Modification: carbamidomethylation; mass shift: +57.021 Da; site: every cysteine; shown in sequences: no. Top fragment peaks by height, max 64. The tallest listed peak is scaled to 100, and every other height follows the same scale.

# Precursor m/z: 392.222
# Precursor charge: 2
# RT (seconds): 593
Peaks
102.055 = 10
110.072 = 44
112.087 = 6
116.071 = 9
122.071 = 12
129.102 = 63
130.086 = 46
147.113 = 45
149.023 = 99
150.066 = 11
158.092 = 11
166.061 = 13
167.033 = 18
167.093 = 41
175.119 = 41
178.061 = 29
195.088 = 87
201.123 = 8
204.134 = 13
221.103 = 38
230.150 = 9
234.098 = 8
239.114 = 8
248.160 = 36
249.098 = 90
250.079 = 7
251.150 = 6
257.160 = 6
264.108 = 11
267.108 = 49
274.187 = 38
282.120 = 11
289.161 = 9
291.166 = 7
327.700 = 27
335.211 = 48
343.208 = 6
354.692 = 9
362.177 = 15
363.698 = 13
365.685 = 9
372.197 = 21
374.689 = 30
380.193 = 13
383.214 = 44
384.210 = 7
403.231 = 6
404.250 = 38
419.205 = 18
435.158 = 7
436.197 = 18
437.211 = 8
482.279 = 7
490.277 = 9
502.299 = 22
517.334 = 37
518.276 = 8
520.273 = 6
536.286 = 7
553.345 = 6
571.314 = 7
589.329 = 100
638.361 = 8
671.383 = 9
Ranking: {"EHLGVTK": "very strong"}
Molecular formula: C34H58N10O11 | Monoisotopic mass: 782.4287 Da | Explained intensity: 40% | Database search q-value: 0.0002
Matched peaks: 102.055 (a1) | 110.072 (immonium H) | 129.102 (y1-H2O) | 130.086 (y1-NH3) | 147.113 (y1) | 230.150 (y2-H2O) | 239.114 (a2) | 248.160 (y2) | 249.098 (b2-H2O) | 267.108 (b2) | 327.700 (y6++) | 380.193 (b3) | 383.214 (parent-H2O++) | 404.250 (y4) | 419.205 (b4-H2O) | 437.211 (b4) | 517.334 (y5) | 518.276 (b5-H2O) | 536.286 (b5)

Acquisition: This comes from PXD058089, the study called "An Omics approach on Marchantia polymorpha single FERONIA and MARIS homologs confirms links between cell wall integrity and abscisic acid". The biological material was derived from Marchantia polymorpha. Conditions of this sample: run type: fraction series; material: thallus with rhizoids; pooled conditions: Tak-1, Tak-2, Mpfer-1, Mpmri-1; extract: strong cation exchange fractionation; fraction: SCX fraction 8. Proteolysis: trypsin. Which instrument and fragmentation? Q Exactive Plus and HCD.